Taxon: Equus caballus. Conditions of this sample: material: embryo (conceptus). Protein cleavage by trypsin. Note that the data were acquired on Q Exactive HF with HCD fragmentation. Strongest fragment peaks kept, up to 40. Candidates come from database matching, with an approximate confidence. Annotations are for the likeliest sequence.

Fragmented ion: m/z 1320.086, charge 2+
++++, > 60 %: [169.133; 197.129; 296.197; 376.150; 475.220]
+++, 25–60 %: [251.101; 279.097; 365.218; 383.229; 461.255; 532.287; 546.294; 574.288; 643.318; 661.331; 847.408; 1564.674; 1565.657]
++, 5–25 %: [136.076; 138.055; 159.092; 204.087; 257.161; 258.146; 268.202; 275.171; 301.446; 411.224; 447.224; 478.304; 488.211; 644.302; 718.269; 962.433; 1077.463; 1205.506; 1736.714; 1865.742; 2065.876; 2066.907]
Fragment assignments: 136.076 [imm(Y)], 159.092 [imm(W)], 169.133 [internal PV-CO], 197.129 [internal PV], 251.101 [a(2)], 257.161 [y(2)-H2O], 258.146 [y(2)-NH3], 275.171 [y(2)], 279.097 [b(2)], 296.197 [internal PVV], 376.150 [b(3)], 383.229 [internal PVVS], 447.224 [a(4)], 461.255 [y(3)], 475.220 [b(4)], 488.211 [internal PFDQ], 532.287 [y(4)], 546.294 [a(5)], 574.288 [b(5)], 644.302 [y(5)-NH3], 718.269 [internal PFDQDD], 847.408 [y(6)], 962.433 [y(7)], 1077.463 [y(8)], 1205.506 [y(9)], 1564.674 [y(12)], 1736.714 [y(13)], 1865.742 [y(14)], 2065.876 [y(16)]
Best hit: DYPVVSIED(+57.02)PFDQDDWEAWQK
How sure: strong
Formula: C120H163N27O41
Calculated mass: 2638.1500 Da
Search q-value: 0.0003
Measured neutral mass: 2638.157 Da
Order taken from the database: D1-Y2, S6-I7, P10-D12, W16-E17, Q20-K21